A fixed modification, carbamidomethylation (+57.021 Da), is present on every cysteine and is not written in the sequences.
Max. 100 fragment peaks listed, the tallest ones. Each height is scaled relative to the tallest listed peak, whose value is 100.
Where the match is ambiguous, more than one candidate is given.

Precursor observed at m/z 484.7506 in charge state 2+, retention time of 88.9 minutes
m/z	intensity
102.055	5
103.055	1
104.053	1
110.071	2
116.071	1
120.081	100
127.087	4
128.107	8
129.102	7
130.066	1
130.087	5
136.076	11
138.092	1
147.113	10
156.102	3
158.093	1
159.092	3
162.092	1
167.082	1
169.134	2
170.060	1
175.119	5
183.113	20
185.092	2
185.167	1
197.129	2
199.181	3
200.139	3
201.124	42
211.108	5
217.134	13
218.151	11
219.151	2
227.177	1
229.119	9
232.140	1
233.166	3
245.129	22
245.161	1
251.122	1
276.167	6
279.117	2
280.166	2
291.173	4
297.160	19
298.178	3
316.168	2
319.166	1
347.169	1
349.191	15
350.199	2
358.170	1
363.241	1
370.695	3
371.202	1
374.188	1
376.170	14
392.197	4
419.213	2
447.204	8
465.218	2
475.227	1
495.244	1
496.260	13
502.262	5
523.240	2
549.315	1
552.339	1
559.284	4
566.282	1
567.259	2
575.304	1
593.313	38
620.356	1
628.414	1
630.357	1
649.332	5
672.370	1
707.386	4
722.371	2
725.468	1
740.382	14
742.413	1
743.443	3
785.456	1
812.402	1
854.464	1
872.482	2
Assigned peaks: {"147.113": "y1", "218.151": "y2", "349.191": "y3", "496.260": "y4", "593.313": "y5", "297.160": "y5^2+", "740.382": "y6", "370.695": "y6^2+", "229.119": "b2", "129.102": "y1-H2O", "130.087": "y1-NH3", "200.139": "y2-H2O", "211.108": "b2-H2O", "102.055": "a1", "201.124": "a2", "217.134": "int(FP-CO)", "245.129": "int(FP)", "251.122": "int(FM-CO)", "279.117": "int(FM)", "376.170": "int(PFM)", "392.197": "int(FPF)", "447.204": "int(PFMA)", "523.240": "int(FPFM)", "104.053": "Imm-M", "120.081": "Imm-F"}
Peptide: EVFPFMAK
Est. probability: 99%
PTMs: none; Formula: C47H69N9O11S; Monoisotopic mass: 967.4837 Da; Bond coverage: 6 of 7; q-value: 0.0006; Protein's organism: Bombyx mori; Residues whose order the peaks leave open: E1-V2

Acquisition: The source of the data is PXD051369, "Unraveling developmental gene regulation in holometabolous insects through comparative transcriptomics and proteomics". The sample derives from Bombyx mori. The sample: material: whole animal; time: pupa, day 3 post-pupation; stage: pupa. Protein cleavage by trypsin. Spectra from Orbitrap Exploris 480, fragmentation method HCD.